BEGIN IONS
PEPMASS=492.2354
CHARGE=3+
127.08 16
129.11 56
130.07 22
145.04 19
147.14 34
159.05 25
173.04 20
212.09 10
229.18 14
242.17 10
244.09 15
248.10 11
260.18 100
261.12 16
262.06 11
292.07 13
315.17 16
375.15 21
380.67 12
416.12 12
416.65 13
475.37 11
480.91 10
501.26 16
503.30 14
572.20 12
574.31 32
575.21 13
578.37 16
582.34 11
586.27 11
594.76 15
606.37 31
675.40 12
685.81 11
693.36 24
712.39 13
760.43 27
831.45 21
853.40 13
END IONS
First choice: DGNNNEAWAKDLK, very high, 99%
Modified residues: none; Formula: C62H95N19O23; Cleavages seen: 10 of 12; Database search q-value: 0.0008; Neutral mass: 1473.684 Da
Peak identities: {"y2": 260.18, "y1-H2O": 129.11, "y1": 147.14, "y5": 574.31, "y6": 760.43, "imm(W)": 159.05, "y7": 831.45, "y3": 375.15, "b2": 173.04, "a2": 145.04, "y10++": 594.76, "y4": 503.30, "y5 13C": 575.21, "y7++": 416.12, "y6++": 380.67, "y2-H2O": 242.17, "y8++": 480.91}

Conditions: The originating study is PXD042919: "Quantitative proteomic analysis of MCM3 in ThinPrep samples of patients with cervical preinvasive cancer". Sample species: Homo sapiens. The protease here was trypsin. Fragment tolerance: 0.5 m/z.